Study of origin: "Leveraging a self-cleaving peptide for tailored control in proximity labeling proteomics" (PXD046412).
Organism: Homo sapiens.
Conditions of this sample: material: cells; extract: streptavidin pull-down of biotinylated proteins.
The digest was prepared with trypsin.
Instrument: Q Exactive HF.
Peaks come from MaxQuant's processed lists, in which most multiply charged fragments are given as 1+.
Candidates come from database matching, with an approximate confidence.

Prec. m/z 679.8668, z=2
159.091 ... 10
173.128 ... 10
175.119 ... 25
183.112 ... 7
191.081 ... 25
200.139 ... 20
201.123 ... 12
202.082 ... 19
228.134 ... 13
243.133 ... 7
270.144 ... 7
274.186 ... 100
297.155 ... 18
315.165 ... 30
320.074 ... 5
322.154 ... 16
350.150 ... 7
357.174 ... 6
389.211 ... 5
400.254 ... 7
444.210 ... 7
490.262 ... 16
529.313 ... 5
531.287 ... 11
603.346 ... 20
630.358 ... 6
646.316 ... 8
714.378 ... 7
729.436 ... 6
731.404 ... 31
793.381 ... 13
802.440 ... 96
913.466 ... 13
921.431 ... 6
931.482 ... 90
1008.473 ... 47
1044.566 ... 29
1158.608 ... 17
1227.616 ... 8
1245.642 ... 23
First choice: ISNLEAQITDVR (confidence 99%)
Modified residues: none
Precursor mass error: -0.8 ppm
Explained intensity: 77%
Cleavages seen: 11 of 11
Protein: Keratin, type I cytoskeletal 9 (KRT9, P35527)
Protein positions: 416-427
Taxon: Homo sapiens
Peptide ends: one end was not made by the enzyme
Residues whose order the peaks leave open: none
Annotated peaks: 173.128 a2, 175.119 y1, 183.112 b2-H2O, 200.139 int(NL-CO), 201.123 b2, 202.082 int(SN), 228.134 int(NL), 243.133 int(LE), 274.186 y2, 297.155 b3-H2O, 315.165 b3, 357.174 int(NLE), 389.211 y3, 444.210 int(SNLE), 490.262 y4, 603.346 y5, 714.378 y6-NH3, 731.404 y6, 802.440 y7, 913.466 y8-H2O, 931.482 y8, 1044.566 y9, 1158.608 y10, 1245.642 y11